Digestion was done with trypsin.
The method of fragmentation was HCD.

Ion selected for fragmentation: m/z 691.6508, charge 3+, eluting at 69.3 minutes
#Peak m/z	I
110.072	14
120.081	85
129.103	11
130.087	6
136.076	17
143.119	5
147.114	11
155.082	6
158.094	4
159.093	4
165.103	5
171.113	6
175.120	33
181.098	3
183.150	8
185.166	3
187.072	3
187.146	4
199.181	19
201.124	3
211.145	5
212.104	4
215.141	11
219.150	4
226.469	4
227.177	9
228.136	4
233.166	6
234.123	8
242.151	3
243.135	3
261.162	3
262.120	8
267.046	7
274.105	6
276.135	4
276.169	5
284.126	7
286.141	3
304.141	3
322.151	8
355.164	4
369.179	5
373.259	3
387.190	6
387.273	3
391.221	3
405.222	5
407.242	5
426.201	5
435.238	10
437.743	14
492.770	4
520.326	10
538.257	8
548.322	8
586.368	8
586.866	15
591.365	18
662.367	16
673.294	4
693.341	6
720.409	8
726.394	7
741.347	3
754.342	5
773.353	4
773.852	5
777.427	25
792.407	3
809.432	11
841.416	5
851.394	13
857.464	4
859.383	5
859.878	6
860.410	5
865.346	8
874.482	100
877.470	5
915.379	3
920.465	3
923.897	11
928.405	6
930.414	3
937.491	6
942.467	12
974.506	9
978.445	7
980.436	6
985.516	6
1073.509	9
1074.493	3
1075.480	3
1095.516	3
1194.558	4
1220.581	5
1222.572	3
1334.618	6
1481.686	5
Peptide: ILEGDAEDLPFPTDTFDR and a sodium ion in place of a proton (+21.982 Da), position not fixed by the fragments, probability 90%
Observed mass: 2071.931 Da
Ion assignments: 120.08 -> Imm-F, 175.12 -> y_1, 199.18 -> a_2, 851.39 -> y_7, 923.90 -> y_16++, 227.18 -> b_2, 538.26 -> y_4, 978.45 -> b_9, 980.44 -> y_17++, 859.88 -> y_15++ 13C, 773.85 -> y_13++ 13C, 426.20 -> y_7++, 859.38 -> y_15++, 754.34 -> y_6, 773.35 -> y_13++, 158.09 -> y_1-NH3, 915.38 -> y_16-NH3++, 1095.52 -> y_9, 1222.57 -> b_11